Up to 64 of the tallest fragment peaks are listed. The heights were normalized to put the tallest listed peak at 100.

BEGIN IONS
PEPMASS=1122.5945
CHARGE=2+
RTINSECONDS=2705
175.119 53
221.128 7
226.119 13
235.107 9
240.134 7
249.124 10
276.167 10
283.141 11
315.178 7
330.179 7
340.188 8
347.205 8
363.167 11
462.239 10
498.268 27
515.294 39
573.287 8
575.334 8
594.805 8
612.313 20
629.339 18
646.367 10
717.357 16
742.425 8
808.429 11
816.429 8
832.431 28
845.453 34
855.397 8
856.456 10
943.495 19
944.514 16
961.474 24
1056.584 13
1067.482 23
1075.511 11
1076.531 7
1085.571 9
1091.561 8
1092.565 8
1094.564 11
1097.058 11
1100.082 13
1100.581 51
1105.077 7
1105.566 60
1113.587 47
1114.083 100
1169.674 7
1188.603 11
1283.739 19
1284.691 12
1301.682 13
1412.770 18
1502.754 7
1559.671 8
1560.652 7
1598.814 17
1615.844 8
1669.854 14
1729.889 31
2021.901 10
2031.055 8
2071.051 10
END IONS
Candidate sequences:
1. [Carbamidomethyl]-RTFLAGEENLLSNLNPAATR | fairly confident, 90%
Modifications: carbamidomethylation on the N-terminus; Molecular formula: C96H158N30O32; Calculated mass: 2243.1658 Da; Matched intensity: 59%; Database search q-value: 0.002; Measured neutral mass: 2243.174 Da
Peak identities:
ion	m/z
y_1	175.12
int(TF-CO)	221.13
int(PAA)	240.13
int(TF)	249.12
y_2	276.17
int(NPA)	283.14
b_2	315.18
y_3-NH3	330.18
y_3	347.21
y_5-NH3	498.27
y_5	515.29
b_4	575.33
b_10^2	594.81
y_6-NH3	612.31
y_6	629.34
b_5	646.37
y_7	742.43
b_14^2	808.43
b_7	832.43
y_9	943.50
b_8	961.47
y_10	1056.58
b_9	1075.51
precursor-H2O^2	1113.59
precursor-NH3^2	1114.08
y_11	1169.67
b_10	1188.60
b_11	1301.68
b_13	1502.75
y_15	1598.81
b_14	1615.84
y_16	1669.85
b_15	1729.89
y_19	2031.06

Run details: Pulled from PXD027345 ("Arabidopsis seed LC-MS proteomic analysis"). The sample is from Arabidopsis thaliana. Freeze-dried seeds extracted in Tris/sucrose/KCl/MgCl2 buffer with cycloheximide and chloramphenicol; chloroform/methanol precipitation; tryptic digest; Oasis HLB SPE cleanup; nanoAcquity 2-D UPLC coupled to Q Exactive HF. Experimental condition: strain: Columbia-0; material: germinating seeds; genotype: wild type; extract: total protein, chloroform/methanol precipitation, tryptic digest. Proteolytic enzyme: trypsin. Note that the data were acquired on Q Exactive HF with HCD fragmentation.